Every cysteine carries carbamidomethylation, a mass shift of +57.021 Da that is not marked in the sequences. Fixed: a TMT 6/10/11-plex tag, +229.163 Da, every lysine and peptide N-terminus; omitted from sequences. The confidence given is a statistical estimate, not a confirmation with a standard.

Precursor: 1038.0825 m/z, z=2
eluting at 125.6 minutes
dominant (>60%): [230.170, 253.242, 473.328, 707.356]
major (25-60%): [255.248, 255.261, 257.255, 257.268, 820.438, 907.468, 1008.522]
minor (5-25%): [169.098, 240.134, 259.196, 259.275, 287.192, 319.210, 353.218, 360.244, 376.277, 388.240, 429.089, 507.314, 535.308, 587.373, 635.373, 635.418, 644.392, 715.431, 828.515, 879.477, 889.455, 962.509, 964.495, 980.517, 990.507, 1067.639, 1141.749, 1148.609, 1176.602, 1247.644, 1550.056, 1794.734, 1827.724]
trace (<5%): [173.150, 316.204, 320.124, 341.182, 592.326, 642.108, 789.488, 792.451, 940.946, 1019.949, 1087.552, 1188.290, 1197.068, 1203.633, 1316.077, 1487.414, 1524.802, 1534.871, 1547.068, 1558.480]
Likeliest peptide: GTFGDLSTPAAIAGNPK (very strong)
PTMs: only the fixed ones; Chemical formula: C87[13C]8H153N21[15N]2O28; Calculated mass: 2074.1464 Da; Mass error: +1.9 ppm; Intensity explained: 57%; Cleavages seen: 15 of 16; Protein: Hemoglobin subunit epsilon 1 (A0A3Q2D152); Cleavage: one end was not made by the enzyme
Annotated peaks: y1 = 376.28, y2 = 473.33, y3 = 587.37, y4 = 644.39, y5 = 715.43, y6 = 828.52, y9 = 1067.64, b1 = 287.19, b2 = 388.24, b3 = 535.31, b4 = 592.33, b5 = 707.36, b6 = 820.44, b7 = 907.47, b8 = 1008.52, b10 = 1176.60, b11 = 1247.64, b7-H2O = 889.46, b8-H2O = 990.51, b9-H2O = 1087.55, a1 = 259.20, a2 = 360.24, a3 = 507.31, a6 = 792.45, a7 = 879.48, a10 = 1148.61, PA internal = 169.10, PAA internal = 240.13, FGD internal = 320.12, TPAA internal = 341.18, PAAI internal = 353.22, cleaved tag = 230.17

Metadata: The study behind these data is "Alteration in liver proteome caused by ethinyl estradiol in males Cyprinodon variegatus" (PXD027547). Material from Cyprinodon variegatus was analysed. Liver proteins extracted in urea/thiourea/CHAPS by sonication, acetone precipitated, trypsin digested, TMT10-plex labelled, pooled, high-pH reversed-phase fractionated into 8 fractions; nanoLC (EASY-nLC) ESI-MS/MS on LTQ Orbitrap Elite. Sample conditions: run type: fraction series; material: liver; sex: male; TMT mix: 5 ethinyl estradiol 100 ng/L pools and 5 solvent control (DMSO) pools; time: 7 days exposure. The digest was prepared with trypsin. Mass spectrometer: LTQ Orbitrap Elite.